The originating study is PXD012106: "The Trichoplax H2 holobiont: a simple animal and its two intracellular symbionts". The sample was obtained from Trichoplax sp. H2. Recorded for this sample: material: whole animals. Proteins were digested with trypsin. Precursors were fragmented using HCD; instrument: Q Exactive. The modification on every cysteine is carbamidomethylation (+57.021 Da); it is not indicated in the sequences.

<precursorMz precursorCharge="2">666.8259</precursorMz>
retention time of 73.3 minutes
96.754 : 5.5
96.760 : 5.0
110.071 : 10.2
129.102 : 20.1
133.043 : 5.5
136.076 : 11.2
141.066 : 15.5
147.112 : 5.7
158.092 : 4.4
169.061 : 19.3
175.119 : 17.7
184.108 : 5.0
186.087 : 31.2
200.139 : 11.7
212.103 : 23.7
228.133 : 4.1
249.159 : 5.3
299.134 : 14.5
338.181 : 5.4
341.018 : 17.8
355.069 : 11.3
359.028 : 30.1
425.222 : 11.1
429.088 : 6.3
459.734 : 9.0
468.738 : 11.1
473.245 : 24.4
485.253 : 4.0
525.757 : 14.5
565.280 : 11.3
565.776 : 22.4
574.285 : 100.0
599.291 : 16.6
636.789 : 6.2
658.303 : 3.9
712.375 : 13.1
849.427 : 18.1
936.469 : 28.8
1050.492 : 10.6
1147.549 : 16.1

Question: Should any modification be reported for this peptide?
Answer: Modifications to report: none.

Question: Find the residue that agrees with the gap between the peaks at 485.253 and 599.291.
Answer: The gap is 114.038, which matches asparagine (N), residue mass 114.043.

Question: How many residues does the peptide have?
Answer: 11 residues long.

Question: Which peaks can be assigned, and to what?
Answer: 175.119: y1 +R; 338.181: y2 +Y; 485.253: y3 +F; 599.291: y4 +N; 712.375: y5 +L; 849.427: y6 +H; 425.222: y6²⁺; 936.469: y7 +S; 468.738: y7²⁺; 525.757: y8²⁺ +N; 1147.549: y9 +P; 574.285: y9²⁺; 186.087: b2 +AN; 459.734: y7-H2O²⁺; 565.280: y9-H2O²⁺; 565.776: y9-NH3²⁺; 169.061: b2-NH3; 158.092: a2; 658.303: precursor-NH3²⁺; 184.108: int(NP-CO); 200.139: int(LN-CO); 212.103: int(NP); 228.133: int(LN); 299.134: int(PNS); 110.071: imm H; 136.076: imm Y

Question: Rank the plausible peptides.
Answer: ANPNSHLNFYR, almost certain, 99%

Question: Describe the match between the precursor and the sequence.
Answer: Calculated m/z 666.8258 implies an error of +0.1 ppm.

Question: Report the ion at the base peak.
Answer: The signal at m/z 574.285 is annotated y9²⁺: the last 9 residues (PNSHLNFYR), charge 2+.

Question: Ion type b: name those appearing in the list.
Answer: b2.